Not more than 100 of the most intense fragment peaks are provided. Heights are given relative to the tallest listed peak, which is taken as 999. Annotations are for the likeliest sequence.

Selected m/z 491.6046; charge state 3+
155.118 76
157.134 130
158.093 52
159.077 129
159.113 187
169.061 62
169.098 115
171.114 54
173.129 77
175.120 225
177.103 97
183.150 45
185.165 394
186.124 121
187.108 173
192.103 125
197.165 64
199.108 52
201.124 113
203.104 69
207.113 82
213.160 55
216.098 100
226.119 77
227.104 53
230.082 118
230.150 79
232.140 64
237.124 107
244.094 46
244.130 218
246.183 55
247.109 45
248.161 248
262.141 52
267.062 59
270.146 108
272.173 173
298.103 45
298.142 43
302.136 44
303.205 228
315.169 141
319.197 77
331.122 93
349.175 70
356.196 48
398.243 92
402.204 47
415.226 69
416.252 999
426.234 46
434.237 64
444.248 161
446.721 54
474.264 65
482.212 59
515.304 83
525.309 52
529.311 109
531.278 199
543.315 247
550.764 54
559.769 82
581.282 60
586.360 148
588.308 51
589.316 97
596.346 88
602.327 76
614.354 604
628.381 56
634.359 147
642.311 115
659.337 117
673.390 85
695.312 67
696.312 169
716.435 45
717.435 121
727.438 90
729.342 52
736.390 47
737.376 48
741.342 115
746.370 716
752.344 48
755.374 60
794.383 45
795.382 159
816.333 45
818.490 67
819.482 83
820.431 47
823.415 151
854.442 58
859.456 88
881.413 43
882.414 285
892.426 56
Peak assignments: 226.12 b(2)-H2O, 227.10 b(2)-NH3, 230.15 y(2)-H2O, 244.13 b(2), 248.16 y(2), 270.15 internal-PAT, 319.20 y(3), 398.24 y(4)-H2O, 416.25 y(4), 426.23 b(4)-H2O, 444.25 b(4), 525.31 b(5)-H2O, 531.28 y(5), 543.32 b(5), 586.36 a(6), 596.35 b(6)-H2O, 614.35 b(6), 642.31 y(6)-NH3, 659.34 y(6), 727.44 b(7), 729.34 y(7)-NH3, 746.37 y(7), 859.46 y(8)
Candidate: KDSLVAISQDPATK 0.99
Calculated mass: 1471.7882 Da
Precursor error: +2.5 ppm
Explained intensity: 40%
Observed mass: 1471.792 Da
Order not shown by the fragments: K1-D2, S3-L4, T13-K14

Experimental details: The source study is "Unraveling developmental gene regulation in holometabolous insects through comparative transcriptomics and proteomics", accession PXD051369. Organism: Bombyx mori. Cryo-milled whole animals lysed in LDS/DTT, short NuPAGE gel run, in-gel trypsin digestion, C18 StageTips; 50 cm C18 nanoLC, Orbitrap Exploris 480, positive mode, top-20 DDA; MaxQuant LFQ. The peptides result from digestion with trypsin. The fragmentation method was HCD, and the measurements were made on Orbitrap Exploris 480.